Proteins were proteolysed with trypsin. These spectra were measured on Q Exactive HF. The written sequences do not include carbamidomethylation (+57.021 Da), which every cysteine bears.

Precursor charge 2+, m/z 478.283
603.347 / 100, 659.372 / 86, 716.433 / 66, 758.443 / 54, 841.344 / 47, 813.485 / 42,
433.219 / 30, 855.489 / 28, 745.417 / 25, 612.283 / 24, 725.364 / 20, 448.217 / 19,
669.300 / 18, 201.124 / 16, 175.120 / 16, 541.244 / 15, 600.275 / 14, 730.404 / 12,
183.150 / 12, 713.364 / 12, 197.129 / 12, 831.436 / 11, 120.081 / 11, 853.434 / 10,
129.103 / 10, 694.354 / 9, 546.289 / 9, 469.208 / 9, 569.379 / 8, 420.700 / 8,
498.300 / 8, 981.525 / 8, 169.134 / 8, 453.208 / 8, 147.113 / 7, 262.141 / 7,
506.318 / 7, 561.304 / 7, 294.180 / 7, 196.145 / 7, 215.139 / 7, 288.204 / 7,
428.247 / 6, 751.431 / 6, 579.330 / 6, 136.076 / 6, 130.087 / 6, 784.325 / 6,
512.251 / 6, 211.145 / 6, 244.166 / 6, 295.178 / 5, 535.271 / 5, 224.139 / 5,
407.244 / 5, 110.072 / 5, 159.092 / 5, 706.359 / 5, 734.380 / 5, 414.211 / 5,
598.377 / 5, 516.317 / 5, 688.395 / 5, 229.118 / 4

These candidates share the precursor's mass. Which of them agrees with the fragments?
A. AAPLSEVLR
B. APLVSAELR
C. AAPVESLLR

A, AAPLSEVLR. Number of matched b and y ions: 7 for A, 2 for B and 5 for C.

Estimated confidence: 99%
Ions assigned: 175.120: y1; 288.204: y2; 516.317: y4; 603.347: y5; 716.433: y6; 813.485: y7; 407.244: y7^2; 498.300: y4-18